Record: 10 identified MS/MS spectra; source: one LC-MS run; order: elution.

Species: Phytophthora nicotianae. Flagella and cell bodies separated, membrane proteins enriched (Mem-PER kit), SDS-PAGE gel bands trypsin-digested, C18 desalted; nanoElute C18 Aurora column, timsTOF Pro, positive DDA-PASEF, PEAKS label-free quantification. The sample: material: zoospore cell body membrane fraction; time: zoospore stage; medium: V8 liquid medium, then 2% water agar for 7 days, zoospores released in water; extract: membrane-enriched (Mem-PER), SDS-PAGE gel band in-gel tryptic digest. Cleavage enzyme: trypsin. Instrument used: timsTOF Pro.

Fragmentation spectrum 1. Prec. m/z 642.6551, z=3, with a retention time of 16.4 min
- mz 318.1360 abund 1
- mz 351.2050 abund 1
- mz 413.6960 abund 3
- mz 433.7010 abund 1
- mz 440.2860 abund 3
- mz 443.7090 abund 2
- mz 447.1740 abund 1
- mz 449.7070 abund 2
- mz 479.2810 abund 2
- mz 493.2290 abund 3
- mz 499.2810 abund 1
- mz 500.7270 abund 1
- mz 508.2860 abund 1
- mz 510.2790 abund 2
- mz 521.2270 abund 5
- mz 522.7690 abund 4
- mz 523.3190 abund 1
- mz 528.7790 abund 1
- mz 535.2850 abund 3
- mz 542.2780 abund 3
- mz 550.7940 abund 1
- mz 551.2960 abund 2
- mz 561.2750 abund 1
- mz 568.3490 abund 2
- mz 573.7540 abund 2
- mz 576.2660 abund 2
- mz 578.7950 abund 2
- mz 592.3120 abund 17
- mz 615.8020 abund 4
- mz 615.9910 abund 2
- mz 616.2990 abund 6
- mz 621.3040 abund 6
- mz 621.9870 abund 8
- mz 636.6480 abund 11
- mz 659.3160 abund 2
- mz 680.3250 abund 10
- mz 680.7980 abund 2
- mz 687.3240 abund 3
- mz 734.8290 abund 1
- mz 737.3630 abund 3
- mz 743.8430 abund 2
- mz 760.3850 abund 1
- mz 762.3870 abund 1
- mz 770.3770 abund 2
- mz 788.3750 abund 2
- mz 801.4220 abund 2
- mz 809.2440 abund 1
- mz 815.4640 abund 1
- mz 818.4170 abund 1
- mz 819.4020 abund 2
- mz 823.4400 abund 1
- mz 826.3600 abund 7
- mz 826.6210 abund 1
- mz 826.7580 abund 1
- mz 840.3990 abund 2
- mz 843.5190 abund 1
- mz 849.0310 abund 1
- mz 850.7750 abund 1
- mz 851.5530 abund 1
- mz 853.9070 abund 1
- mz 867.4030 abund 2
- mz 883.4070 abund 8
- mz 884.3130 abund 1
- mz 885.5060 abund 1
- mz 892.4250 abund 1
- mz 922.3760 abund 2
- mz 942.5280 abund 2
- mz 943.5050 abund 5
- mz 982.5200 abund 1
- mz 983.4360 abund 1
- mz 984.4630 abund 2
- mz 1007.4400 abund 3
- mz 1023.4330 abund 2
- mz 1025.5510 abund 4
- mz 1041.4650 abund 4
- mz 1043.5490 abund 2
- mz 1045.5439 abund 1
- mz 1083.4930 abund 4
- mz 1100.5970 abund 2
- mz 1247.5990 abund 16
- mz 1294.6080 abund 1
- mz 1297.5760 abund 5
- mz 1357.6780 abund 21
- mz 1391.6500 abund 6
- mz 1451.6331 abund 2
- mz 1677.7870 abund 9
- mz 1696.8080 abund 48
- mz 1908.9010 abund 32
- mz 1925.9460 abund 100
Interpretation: TKPIQGPYGTGM[Oxidation]SGPSFGK
Confidence: almost certain
Assignments:
precursor: 1925.9460
y17: 1696.8080
y6: 592.3120
b12: 1247.5990
precursor-H2O(3+): 636.6480
y9: 883.4070
y8: 826.3600
b12-NH3(2+)+i: 616.2990
b14: 1391.6500
y11(2+): 521.2270
b12-NH3(2+): 615.8020
b10-H2O: 1025.5510
y11: 1041.4650
y5: 535.2850
b4: 440.2860
y8(2+): 413.6960
b11-NH3(2+): 542.2780
b14-H2O(2+): 687.3240
y10: 984.4630
b10: 1043.5490
b16(2+): 788.3750
y17-NH3(2+): 840.3990
y15(2+): 743.8430
b13-NH3(2+): 659.3160
y9-CH4SO: 819.4020
b5: 568.3490
y3: 351.2050
b11(2+): 550.7940
y14-CH4SO: 1294.6080
y15-H2O(2+): 734.8290

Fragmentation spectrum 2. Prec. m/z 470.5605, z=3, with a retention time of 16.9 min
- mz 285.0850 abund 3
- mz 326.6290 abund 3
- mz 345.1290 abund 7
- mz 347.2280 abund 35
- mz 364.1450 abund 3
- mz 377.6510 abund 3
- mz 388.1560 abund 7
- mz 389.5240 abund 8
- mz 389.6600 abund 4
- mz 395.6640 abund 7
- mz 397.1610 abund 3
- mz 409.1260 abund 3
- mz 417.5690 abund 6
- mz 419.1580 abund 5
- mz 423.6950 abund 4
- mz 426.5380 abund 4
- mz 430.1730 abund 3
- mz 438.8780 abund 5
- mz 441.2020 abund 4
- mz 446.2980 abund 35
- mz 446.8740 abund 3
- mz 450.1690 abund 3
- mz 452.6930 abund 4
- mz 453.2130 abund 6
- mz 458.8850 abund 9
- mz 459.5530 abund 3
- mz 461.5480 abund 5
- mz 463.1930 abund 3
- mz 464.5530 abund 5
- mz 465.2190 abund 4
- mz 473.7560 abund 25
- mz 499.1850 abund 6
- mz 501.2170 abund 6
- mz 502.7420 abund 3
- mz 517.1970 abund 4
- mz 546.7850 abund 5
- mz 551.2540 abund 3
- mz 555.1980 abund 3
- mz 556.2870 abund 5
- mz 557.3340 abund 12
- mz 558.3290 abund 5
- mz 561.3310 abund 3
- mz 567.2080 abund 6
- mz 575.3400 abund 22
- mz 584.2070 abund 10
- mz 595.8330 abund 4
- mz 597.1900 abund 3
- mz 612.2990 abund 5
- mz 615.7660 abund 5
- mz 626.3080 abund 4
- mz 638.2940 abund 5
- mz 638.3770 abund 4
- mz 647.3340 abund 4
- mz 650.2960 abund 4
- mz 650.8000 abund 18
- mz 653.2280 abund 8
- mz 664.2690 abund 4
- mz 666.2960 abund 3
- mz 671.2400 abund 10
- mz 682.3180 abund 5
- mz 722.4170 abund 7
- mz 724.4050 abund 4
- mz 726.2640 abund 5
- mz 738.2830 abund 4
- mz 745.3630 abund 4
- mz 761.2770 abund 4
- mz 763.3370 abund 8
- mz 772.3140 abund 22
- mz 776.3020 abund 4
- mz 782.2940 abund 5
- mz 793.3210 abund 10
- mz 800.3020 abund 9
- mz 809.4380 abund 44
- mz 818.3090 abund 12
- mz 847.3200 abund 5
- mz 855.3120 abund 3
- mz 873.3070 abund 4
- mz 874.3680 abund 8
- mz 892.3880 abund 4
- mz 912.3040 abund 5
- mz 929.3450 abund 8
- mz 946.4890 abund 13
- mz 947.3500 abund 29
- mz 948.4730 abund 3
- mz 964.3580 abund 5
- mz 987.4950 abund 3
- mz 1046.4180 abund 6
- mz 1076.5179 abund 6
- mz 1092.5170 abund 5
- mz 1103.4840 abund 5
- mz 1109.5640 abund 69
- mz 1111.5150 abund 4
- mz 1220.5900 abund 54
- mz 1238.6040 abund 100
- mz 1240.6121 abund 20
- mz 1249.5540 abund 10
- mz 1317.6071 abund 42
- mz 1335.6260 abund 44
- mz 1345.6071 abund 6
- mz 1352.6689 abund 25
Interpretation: GNEYHSFEVISK
Confidence: almost certain
Assignments:
y10: 1238.6040
y9: 1109.5640
y10-H2O: 1220.5900
y11-NH3: 1335.6260
y7: 809.4380
y3: 347.2280
y4: 446.2980
b8-NH3: 947.3500
y8(2+): 473.7560
y11: 1352.6689
y5: 575.3400
y8: 946.4890
y5-H2O: 557.3340
b7-NH3: 818.3090
b6-NH3: 671.2400
b5-NH3: 584.2070
y6: 722.4170
b9-NH3: 1046.4180
precursor-H2O(3+): 464.5530
y9-NH3: 1092.5170
int(EYH): 430.1730

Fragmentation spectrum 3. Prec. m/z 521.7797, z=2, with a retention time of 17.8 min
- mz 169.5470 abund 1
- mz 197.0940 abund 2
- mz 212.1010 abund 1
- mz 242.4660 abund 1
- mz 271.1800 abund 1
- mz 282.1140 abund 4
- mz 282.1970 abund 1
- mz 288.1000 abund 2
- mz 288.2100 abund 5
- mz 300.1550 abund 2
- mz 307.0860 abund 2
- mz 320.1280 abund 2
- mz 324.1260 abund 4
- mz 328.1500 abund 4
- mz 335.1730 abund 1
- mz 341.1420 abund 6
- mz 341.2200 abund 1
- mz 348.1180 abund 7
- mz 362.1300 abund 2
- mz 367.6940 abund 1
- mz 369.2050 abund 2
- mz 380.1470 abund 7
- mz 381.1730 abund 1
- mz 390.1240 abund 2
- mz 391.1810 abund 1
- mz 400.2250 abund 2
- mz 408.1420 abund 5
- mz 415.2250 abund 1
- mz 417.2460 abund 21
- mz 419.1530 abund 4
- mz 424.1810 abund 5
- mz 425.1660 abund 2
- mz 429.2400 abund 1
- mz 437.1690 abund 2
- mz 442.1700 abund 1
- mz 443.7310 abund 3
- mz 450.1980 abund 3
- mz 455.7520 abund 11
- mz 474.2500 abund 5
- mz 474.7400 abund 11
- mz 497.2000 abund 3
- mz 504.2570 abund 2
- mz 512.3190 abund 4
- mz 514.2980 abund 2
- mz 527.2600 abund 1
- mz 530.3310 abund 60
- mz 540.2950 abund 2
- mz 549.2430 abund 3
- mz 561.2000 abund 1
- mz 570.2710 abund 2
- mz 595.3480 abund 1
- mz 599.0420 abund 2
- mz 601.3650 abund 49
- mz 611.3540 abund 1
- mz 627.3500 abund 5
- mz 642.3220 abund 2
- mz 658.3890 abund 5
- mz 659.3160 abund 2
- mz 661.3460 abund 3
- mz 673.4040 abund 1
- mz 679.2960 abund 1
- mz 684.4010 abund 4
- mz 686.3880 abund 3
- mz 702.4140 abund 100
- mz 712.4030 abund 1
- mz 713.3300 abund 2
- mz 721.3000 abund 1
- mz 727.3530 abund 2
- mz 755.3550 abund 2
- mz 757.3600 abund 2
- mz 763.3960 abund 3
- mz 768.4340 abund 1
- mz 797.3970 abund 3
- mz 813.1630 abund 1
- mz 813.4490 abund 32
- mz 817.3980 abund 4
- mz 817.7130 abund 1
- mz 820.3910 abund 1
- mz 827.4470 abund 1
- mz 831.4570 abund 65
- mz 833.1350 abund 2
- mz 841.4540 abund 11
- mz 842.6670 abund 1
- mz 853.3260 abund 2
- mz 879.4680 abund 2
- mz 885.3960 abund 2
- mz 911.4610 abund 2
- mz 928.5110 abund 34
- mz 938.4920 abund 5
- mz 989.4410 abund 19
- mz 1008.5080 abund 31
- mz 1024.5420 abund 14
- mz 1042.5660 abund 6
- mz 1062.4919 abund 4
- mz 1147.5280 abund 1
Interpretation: NPETAIELR
Confidence: almost certain
Assignments:
y6: 702.4140
y7: 831.4570
y4: 530.3310
y5: 601.3650
y8: 928.5110
y7-H2O: 813.4490
y3: 417.2460
y8-H2O(2+): 455.7520
b3: 341.1420
b4-H2O: 424.1810
y6-H2O: 684.4010
int(PET): 328.1500
y4-H2O: 512.3190
y3-NH3: 400.2250
b4-NH3: 425.1660
b7: 755.3550
y2-NH3: 271.1800
b2: 212.1010

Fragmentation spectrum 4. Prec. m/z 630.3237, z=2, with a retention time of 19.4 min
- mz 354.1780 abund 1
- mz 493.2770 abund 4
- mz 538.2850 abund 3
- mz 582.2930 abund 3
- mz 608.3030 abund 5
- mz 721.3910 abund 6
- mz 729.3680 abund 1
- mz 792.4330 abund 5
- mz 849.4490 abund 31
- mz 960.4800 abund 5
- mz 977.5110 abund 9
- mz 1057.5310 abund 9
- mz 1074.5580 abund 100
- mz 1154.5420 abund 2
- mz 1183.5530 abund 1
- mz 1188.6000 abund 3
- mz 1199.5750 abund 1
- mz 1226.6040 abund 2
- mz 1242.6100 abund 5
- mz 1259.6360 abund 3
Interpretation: ANPQGALDFAQK
Confidence: almost certain
Assignments:
y10: 1074.5580
y8: 849.4490
y10-NH3: 1057.5310
y9: 977.5110
y6: 721.3910
y5: 608.3030
y9-NH3: 960.4800
y7: 792.4330
y4: 493.2770
precursor: 1259.6360
int(PQGALD): 582.2930
y11: 1188.6000
int(PQGA): 354.1780

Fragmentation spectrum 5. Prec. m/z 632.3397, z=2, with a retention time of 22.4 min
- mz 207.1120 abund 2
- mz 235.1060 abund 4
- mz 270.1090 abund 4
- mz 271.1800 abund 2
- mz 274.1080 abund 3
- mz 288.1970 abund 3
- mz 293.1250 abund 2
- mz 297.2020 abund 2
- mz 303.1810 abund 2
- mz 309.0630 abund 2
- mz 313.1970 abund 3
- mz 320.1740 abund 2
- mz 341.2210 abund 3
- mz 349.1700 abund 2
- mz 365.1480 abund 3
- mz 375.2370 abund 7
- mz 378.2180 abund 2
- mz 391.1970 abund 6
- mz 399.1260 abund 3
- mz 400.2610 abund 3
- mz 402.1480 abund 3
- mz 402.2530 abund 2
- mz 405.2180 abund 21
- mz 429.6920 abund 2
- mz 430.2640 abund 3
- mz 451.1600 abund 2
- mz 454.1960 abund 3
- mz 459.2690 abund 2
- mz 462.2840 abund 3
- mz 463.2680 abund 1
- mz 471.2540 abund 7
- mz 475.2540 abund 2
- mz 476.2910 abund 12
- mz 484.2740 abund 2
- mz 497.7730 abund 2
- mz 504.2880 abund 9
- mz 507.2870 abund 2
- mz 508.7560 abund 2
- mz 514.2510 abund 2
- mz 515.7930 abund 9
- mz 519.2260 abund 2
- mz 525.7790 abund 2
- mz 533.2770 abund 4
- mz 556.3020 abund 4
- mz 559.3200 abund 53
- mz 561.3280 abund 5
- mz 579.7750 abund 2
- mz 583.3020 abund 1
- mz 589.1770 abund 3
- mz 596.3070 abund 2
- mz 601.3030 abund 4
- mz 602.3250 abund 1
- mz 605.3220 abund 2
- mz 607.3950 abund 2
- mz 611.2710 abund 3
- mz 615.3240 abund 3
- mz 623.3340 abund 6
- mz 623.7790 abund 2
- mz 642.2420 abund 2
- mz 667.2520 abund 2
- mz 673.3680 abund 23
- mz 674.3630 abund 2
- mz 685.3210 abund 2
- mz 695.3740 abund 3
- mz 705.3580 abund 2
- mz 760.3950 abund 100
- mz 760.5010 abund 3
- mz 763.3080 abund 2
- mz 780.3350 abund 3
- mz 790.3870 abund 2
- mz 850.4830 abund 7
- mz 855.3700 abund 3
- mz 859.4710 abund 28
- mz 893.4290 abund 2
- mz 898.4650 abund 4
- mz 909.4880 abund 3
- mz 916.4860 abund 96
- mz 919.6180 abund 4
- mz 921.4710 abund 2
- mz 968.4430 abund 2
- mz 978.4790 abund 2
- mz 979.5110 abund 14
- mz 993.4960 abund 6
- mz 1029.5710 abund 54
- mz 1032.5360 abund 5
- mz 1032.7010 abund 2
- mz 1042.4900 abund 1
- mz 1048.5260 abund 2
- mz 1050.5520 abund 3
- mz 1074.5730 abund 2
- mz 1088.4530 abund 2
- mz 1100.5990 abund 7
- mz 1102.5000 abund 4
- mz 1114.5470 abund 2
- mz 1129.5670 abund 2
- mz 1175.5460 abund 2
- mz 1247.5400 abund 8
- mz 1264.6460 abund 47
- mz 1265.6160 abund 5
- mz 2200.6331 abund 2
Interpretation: YALGVSNPSSLR
Confidence: almost certain
Assignments:
y7: 760.3950
y9: 916.4860
y10: 1029.5710
y5: 559.3200
y8: 859.4710
y6: 673.3680
b4: 405.2180
a5: 476.2910
b5: 504.2880
y11: 1100.5990
y3: 375.2370
precursor-H2O(2+): 623.3340
b2: 235.1060
y9-H2O: 898.4650
int(ALGV): 341.2210
y2-NH3: 271.1800
b7: 705.3580
a2: 207.1120

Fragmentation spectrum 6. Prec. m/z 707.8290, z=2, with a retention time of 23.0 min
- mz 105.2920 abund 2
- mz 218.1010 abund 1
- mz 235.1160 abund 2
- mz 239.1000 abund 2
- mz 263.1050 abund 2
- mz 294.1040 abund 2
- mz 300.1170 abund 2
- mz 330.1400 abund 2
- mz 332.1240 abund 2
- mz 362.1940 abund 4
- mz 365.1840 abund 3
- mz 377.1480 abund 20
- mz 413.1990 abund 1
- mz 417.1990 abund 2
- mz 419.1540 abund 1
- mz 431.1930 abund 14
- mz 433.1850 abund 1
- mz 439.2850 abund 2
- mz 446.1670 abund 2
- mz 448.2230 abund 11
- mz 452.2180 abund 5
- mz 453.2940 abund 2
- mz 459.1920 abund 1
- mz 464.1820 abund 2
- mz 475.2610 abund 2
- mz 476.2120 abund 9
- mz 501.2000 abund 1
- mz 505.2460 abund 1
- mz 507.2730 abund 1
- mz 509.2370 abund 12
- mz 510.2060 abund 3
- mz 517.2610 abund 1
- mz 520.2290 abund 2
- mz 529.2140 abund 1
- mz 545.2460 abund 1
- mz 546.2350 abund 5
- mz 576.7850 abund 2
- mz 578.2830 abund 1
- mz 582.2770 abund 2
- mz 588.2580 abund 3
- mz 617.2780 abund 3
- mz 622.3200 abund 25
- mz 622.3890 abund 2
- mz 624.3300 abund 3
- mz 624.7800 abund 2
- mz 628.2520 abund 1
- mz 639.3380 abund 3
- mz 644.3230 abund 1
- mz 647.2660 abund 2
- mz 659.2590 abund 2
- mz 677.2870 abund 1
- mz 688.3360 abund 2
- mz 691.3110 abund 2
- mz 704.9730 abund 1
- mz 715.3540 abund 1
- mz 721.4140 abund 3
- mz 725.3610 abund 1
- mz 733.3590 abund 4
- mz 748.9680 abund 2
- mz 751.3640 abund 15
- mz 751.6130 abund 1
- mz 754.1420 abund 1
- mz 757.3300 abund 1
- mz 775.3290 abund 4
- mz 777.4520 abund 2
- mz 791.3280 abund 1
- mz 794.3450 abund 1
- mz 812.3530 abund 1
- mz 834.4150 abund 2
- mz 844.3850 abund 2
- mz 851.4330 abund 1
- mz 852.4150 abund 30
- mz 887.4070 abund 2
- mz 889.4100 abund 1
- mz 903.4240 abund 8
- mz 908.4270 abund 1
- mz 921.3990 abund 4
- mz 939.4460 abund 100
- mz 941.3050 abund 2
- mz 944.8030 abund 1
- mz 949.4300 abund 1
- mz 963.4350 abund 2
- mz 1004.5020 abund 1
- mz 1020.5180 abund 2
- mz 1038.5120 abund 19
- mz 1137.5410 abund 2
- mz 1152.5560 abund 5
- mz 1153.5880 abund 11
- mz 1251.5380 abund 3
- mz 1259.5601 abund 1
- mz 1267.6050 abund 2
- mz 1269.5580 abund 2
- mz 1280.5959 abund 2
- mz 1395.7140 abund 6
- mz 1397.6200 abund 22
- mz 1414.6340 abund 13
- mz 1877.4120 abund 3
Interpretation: FDNVSTEIGSSMK
Confidence: almost certain
Assignments:
y9: 939.4460
y8: 852.4150
y6: 622.3200
b3: 377.1480
y10: 1038.5120
y7: 751.3640
y5: 509.2370
b4: 476.2120
y11: 1152.5560
y4: 452.2180
y7-H2O: 733.3590
b7-H2O: 775.3290
y3: 365.1840
b12-NH3: 1251.5380
y8-H2O: 834.4150
b6-NH3: 647.2660
y12: 1267.6050
b2: 263.1050
b9: 963.4350
y11(2+): 576.7850
int(VSTE): 417.1990
y10-H2O: 1020.5180
b5-H2O: 545.2460
b4-NH3: 459.1920
b8-NH3: 889.4100

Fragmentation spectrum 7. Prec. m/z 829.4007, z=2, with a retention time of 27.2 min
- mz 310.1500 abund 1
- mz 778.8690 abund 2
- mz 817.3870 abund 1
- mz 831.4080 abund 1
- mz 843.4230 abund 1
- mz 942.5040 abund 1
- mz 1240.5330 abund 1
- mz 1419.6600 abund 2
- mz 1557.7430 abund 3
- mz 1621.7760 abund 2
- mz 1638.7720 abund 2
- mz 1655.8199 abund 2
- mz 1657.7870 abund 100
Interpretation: THAGDSFVYYVDVGK
Confidence: highly likely
Assignments:
precursor: 1657.7870
y14(2+): 778.8690
b3: 310.1500
y7: 843.4230

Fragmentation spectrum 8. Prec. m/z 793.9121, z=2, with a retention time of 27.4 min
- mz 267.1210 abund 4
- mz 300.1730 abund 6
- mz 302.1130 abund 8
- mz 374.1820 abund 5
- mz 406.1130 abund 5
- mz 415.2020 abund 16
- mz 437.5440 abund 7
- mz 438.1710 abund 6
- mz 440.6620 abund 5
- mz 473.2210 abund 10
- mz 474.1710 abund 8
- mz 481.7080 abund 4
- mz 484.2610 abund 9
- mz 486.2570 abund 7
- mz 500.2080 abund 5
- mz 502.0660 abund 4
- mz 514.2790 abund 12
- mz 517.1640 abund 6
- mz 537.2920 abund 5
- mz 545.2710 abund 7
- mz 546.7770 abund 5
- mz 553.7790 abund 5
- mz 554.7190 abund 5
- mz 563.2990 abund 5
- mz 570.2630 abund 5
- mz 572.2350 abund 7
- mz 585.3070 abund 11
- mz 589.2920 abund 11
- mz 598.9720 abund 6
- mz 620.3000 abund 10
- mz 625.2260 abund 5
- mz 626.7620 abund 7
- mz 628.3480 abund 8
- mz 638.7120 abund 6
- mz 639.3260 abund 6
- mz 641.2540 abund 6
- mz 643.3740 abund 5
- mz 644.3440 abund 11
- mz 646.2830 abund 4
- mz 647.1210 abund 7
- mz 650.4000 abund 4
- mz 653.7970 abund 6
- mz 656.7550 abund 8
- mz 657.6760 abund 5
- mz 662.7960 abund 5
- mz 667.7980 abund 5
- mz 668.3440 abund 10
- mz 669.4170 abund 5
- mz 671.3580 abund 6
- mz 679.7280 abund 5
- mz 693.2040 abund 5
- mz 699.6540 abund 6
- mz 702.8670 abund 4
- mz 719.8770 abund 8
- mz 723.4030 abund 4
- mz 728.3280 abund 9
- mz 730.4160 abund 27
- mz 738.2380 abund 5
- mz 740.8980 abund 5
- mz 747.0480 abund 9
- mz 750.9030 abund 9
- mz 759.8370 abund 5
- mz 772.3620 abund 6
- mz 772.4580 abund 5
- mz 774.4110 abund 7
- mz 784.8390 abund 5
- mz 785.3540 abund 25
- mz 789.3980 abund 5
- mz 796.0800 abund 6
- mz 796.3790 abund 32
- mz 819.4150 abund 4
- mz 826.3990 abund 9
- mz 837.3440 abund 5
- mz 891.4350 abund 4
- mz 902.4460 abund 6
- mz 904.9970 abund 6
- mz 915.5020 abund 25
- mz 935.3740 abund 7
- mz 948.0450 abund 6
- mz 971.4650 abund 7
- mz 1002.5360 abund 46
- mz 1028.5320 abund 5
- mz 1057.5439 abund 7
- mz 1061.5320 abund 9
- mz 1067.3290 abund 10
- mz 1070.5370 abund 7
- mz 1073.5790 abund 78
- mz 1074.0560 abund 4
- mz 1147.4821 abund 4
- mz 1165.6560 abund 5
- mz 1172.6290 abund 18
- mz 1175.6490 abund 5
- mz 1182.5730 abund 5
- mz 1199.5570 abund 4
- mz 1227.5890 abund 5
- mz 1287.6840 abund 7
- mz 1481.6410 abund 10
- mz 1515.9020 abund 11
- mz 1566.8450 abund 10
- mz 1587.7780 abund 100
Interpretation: IWDVASGQNVQTLR
Confidence: almost certain
Assignments:
y10: 1073.5790
y9: 1002.5360
y6: 730.4160
y8: 915.5020
y11: 1172.6290
b3: 415.2020
b4: 514.2790
b5: 585.3070
y12(2+): 644.3440
b10: 1070.5370
y12: 1287.6840
b9: 971.4650
b2: 300.1730
y10(2+): 537.2920

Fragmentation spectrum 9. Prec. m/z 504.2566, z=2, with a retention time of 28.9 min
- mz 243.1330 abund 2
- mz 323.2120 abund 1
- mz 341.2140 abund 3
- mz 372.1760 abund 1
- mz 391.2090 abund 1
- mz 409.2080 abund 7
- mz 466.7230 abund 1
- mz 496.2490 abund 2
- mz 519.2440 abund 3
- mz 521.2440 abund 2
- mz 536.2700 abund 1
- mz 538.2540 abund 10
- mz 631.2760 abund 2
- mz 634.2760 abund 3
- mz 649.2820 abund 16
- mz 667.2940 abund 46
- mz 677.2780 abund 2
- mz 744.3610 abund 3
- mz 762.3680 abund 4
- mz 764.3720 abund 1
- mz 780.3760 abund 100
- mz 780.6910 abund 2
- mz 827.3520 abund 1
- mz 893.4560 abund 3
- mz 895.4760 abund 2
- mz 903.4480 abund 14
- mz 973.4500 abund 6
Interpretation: NLLEEFDK
Confidence: almost certain
Assignments:
y6: 780.3760
y5: 667.2940
y5-H2O: 649.2820
y4: 538.2540
y3: 409.2080
y6-H2O: 762.3680
y7: 893.4560
b3: 341.2140
int(LEEF): 519.2440
int(LE): 243.1330
int(LEE): 372.1760
b3-H2O: 323.2120

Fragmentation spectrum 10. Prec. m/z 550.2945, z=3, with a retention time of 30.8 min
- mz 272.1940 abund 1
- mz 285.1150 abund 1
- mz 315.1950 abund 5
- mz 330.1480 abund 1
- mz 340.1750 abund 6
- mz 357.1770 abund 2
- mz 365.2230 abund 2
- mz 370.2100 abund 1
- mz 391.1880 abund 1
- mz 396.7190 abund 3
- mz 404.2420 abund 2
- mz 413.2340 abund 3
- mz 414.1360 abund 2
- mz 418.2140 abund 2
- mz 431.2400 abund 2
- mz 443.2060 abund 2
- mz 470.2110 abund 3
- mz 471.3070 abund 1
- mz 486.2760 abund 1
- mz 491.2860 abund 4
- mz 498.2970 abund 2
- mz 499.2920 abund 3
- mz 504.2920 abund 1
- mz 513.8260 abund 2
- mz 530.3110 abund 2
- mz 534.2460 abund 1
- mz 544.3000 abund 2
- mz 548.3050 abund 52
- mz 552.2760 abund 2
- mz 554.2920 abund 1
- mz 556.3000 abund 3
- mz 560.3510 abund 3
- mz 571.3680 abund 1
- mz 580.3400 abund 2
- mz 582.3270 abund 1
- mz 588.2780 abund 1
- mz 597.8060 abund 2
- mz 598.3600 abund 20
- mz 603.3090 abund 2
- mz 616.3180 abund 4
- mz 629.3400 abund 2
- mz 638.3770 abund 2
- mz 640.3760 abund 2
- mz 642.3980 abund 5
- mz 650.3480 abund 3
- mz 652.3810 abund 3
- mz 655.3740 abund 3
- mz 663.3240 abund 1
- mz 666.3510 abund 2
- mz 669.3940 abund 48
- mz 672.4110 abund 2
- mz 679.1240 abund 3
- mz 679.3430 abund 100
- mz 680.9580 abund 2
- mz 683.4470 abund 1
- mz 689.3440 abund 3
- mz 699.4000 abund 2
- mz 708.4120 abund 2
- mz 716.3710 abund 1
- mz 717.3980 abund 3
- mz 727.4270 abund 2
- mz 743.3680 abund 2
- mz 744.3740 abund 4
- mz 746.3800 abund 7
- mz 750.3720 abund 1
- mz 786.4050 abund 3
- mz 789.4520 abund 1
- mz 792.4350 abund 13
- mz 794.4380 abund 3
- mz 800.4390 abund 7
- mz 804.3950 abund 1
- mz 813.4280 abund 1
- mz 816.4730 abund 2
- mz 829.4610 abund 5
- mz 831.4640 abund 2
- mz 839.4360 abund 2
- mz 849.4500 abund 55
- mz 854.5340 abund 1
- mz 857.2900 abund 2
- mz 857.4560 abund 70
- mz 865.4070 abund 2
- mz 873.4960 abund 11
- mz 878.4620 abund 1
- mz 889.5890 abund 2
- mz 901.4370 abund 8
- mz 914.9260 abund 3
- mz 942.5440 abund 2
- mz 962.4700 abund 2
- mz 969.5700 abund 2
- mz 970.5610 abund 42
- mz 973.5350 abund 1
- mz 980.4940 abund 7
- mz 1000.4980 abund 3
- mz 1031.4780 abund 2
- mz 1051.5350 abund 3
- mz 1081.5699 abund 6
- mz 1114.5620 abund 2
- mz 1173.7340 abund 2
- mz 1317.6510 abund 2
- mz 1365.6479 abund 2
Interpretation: KADIGIAMGIMGSAVSK
Confidence: highly likely
Assignments:
y7: 679.3430
b9: 857.4560
y9: 849.4500
y6: 548.3050
b7: 669.3940
b6: 598.3600
y8: 792.4350
b8: 800.4390
y10: 980.4940
y7(2+): 340.1750
a9: 829.4610
y5: 491.2860
y8(2+): 396.7190
y11: 1051.5350
b9-H2O: 839.4360
int(ADIG): 357.1770
b6-H2O: 580.3400
y10-H2O: 962.4700
b16-NH3(2+): 743.3680
precursor-H2O(3+): 544.3000
y15-H2O(2+): 716.3710